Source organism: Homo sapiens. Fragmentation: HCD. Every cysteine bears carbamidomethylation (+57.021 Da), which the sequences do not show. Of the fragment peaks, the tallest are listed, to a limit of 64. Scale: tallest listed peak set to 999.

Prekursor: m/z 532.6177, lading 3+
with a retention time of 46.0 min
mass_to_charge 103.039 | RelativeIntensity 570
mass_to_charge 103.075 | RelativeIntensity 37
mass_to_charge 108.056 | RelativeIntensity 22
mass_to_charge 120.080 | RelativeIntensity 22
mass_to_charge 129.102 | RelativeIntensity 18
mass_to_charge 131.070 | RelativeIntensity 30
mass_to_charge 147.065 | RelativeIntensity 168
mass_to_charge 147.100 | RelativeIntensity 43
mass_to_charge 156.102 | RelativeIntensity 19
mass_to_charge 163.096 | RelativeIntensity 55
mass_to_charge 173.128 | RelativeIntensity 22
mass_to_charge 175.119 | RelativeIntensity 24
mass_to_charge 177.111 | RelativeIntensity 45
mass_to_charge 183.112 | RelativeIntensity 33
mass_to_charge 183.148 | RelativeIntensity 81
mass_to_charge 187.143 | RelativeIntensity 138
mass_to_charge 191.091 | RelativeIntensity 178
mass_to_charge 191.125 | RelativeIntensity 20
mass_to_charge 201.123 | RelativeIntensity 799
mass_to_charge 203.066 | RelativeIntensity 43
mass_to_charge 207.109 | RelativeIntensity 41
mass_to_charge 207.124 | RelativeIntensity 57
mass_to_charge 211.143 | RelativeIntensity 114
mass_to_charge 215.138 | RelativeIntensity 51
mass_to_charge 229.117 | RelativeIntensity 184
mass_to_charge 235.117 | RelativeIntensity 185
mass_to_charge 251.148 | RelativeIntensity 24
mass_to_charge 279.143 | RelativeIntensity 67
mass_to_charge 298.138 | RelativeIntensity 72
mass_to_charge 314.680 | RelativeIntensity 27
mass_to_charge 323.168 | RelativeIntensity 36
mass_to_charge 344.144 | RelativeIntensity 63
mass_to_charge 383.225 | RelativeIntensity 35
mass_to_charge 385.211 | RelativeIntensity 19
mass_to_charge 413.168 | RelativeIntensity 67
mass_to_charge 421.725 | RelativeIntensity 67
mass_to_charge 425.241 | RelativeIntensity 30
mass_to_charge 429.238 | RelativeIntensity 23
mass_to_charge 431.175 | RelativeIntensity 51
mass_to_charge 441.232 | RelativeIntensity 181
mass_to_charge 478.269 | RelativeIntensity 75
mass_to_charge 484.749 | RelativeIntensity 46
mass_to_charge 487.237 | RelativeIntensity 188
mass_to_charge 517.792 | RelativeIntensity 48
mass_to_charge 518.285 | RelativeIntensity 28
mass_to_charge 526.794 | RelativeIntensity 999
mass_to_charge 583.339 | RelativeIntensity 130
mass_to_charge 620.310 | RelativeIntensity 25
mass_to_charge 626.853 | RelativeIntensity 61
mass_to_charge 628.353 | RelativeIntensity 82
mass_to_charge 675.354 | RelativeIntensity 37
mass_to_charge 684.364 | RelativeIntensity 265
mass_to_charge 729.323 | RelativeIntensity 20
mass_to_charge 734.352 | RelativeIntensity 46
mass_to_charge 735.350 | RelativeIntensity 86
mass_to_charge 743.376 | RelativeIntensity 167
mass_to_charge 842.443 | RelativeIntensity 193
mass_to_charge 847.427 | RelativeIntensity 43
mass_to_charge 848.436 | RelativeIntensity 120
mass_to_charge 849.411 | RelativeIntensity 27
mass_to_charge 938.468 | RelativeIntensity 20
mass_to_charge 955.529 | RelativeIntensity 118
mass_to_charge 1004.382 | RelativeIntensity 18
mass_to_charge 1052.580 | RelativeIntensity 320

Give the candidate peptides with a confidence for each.
N(deam)LDSLPLVDTHSKR
Match probability: 0.99
Could also be: none close

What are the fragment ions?
175.119 (y1), 183.148 (int LP-CO), 201.123 (a2), 203.066 (int DS), 211.143 (int LP), 229.117 (b2), 314.680 (y5++), 344.144 (b3), 413.168 (b4-H2O), 421.725 (y7++), 425.241 (int PLVD), 431.175 (b4), 478.269 (y8++), 517.792 (y9-H2O++), 518.285 (y9-NH3++), 526.794 (y9++), 583.339 (y10++), 626.853 (y11++), 628.353 (y5), 675.354 (y12-H2O++), 684.364 (y12++), 743.376 (y6), 842.443 (y7), 955.529 (y8), 1052.580 (y9)

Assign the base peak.
m/z 526.794 corresponds to y9++, i.e. the last 9 residues (PLVDTHSKR), charge 2+.

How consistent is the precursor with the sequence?
By calculation the m/z is 532.6178, which means an error of -0.1 ppm.